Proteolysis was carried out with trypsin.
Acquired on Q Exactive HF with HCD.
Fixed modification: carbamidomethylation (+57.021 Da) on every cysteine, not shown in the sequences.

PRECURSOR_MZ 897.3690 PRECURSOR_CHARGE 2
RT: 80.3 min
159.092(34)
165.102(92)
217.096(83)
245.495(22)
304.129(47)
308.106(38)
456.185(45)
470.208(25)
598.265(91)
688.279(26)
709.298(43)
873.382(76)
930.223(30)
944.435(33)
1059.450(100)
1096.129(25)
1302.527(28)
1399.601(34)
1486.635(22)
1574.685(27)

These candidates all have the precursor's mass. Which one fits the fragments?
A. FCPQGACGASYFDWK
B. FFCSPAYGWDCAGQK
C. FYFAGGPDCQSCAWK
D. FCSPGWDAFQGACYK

Answer: D, FCSPGWDAFQGACYK.

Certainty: firm
Assignments:
y3: 470.208
y5: 598.265
y7: 873.382
y8: 944.435
y9: 1059.450
y12: 1399.601
y13: 1486.635
b2: 308.106
y6-NH3: 709.298
PGWD internal: 456.185
W immonium: 159.092